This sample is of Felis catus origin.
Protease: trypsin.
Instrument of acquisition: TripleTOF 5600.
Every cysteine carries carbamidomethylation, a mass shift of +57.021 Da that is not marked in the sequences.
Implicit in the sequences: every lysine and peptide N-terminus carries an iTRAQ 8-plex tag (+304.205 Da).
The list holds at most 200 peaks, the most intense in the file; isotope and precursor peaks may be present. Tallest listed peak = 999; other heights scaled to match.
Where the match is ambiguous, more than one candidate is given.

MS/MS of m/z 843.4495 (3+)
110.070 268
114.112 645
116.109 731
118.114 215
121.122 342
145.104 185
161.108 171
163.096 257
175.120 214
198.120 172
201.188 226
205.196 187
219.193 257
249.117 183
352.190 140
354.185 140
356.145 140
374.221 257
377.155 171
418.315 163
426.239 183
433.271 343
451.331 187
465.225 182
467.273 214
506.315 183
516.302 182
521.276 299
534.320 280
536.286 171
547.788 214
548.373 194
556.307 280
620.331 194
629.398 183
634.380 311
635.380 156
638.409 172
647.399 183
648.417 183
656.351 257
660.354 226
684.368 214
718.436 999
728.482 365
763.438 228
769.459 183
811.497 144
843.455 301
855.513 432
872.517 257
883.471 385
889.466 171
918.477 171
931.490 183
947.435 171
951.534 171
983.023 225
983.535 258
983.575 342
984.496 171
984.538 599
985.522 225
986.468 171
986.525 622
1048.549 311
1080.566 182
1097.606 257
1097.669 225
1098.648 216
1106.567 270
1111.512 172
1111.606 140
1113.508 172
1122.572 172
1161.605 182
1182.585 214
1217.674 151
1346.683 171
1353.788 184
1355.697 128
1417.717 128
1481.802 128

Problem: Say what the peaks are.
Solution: H immonium (110.070), reporter ion (114.112), reporter ion (116.109), reporter ion (118.114), reporter ion (121.122), y1 (175.120), y3 (374.221), b1 (433.271), a2 (506.315), b2-H2O (516.302), b2 (534.320), b7-NH3++ (547.788), b7++ (556.307), b8++ (620.331), b3-H2O (629.398), b3 (647.399), y6-CH4SO (656.351), b9++ (684.368), b4 (718.436), b5 (855.513), y8-CH4SO (883.471), b6 (983.575), y18++ (1048.549), y10-CH4SO (1097.606), b7 (1111.606), y10 (1161.605), y12 (1417.717)

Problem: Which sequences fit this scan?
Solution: QTIAHQQQQLTNLQM[Oxidation]AAQR
Chance of being right: 99%

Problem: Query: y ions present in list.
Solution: y1, y3, y10, y12 and y18.